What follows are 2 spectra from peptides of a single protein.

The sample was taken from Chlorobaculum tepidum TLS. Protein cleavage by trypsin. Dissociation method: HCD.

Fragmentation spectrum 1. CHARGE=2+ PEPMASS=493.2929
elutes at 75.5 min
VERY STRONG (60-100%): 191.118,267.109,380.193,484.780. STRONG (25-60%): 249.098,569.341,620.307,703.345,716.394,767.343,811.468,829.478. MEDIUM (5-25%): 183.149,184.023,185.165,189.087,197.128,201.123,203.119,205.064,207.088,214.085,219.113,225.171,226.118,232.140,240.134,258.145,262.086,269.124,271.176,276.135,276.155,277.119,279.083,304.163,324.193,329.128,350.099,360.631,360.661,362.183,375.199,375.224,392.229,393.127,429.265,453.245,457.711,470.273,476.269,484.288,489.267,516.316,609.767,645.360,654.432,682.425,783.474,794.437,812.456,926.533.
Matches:
1. RIAEVLER - 0.99
Peak annotations: p-NH3^2+ 484.780, b7 811.468, b5 569.341, y7 829.478, y6 716.394, a7 783.474, b6 682.425, y4 516.316, b4 470.273, b7-NH3 794.437, y7-NH3 812.456, y5 645.360, b4-NH3 453.245, p-H2O^2+ 484.288, a6 654.432, y2 304.163

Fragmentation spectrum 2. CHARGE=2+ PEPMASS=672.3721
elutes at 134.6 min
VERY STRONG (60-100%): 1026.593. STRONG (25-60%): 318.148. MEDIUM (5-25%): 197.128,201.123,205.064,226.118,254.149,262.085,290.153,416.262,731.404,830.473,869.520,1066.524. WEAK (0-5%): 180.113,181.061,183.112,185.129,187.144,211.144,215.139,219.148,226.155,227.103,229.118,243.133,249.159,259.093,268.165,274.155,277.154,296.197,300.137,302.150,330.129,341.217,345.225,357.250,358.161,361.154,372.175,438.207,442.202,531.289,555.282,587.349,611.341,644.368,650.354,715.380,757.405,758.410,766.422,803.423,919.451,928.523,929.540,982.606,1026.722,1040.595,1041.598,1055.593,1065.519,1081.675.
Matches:
1. M(ox)GIPVVSLDAGLR - 0.99
Peak annotations: y10 1026.593, b3 318.148, b2 205.064, y4 416.262, b3-CH4SO 254.149, y8 830.473, a3 290.153, y7 731.404, internal PV 197.128, internal SL 201.123, internal LD 229.118, y9 929.540, internal PVV 296.197, b3-H2O 300.137, y6 644.368, internal PVVSLD 611.341, y3 345.225, internal GIP 268.165, internal SL-H2O 183.112, internal IP 211.144, y5 531.289

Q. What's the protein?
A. UDP-N-acetylglucosamine 2-epimerase, putative (CT2095, Q8KAR1).

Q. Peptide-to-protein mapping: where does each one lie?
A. MGIPVVSLDAGLR (114-126), RIAEVLER (346-353).

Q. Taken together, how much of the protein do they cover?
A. 6% of the protein: 21 of 355 residues.